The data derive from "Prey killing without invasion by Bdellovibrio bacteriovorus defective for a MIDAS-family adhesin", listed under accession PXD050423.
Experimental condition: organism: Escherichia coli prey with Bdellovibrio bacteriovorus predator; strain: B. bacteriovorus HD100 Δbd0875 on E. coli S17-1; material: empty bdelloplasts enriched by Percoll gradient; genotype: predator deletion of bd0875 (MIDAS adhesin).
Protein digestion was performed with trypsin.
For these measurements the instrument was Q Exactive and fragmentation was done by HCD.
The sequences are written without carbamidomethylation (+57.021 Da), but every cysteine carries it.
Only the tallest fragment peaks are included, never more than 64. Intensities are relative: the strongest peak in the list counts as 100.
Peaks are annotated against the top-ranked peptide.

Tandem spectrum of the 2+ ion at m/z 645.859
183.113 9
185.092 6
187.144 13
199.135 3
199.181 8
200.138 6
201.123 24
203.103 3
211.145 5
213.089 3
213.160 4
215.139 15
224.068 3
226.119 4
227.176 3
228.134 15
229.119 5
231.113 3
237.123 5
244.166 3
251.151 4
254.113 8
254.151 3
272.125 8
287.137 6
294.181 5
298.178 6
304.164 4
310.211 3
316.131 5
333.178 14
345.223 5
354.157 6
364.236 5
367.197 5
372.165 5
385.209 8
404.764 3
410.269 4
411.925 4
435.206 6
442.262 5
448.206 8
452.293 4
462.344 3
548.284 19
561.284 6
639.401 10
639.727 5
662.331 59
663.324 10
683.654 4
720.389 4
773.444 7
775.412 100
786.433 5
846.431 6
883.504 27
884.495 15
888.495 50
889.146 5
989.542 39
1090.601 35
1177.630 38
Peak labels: y2 304.16, y3 435.21, y4 548.28, y5 662.33, y6 775.41, y7 888.50, y8 989.54, y9 1090.60, y10 1177.63, b2 201.12, y2-NH3 287.14, b2-H2O 183.11, b4-H2O 385.21, int TT-H2O 185.09, int TL-CO 187.14, int LL-CO 199.18, int LN-CO 200.14, int TT 203.10, int TL 215.14, int LL 227.18, int LN 228.13
Sequence: ISTTLLNLMER [moderate]; or ISTTLINLMER [very low]
Mass alone cannot separate the I and L versions.